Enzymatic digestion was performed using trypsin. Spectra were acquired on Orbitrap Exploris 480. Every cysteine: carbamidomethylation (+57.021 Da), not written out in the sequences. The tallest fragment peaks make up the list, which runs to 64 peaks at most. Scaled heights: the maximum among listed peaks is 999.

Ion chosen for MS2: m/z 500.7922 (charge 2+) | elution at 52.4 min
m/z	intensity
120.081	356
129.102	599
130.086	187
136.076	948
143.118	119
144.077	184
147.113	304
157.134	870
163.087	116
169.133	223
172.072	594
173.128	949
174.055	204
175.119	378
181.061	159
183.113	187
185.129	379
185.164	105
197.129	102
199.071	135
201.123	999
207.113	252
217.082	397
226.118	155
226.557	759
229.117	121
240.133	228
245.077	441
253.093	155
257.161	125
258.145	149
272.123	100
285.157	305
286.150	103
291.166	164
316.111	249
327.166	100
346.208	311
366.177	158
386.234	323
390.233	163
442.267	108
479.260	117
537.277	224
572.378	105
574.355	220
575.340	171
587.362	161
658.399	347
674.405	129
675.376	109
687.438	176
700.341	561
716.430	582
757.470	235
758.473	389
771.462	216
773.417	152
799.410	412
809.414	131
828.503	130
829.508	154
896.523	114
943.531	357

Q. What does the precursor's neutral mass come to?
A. Taking the proton mass 1.00728 off the m/z and then multiplying by 2 gives 999.570 Da.

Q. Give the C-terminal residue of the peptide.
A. Residue: lysine (K).

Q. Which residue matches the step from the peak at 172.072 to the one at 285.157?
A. Gap of 113.085 observed, consistent with residue mass 113.084 for leucine or isoleucine (L/I).

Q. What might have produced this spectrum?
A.
1) NGLGSLIAQK [almost certain, 99%]

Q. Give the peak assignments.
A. y1 = 147.113, y3 = 346.208, y5 = 572.378, y7 = 716.430, y8 = 829.508, b2 = 172.072, b3 = 285.157, y1-H2O = 129.102, y1-NH3 = 130.086, y2-NH3 = 258.145, y4-NH3 = 442.267, a2 = 144.077, a3 = 257.161

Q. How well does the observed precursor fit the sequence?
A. The expected m/z is 500.7929, making the error -1.4 ppm.

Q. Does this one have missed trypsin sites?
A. None.

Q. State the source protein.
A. Transketolase (CBS1_07350, A0AAE5XBJ7), residues 564 to 573.

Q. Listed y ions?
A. y1, y3, y5, y7 and y8.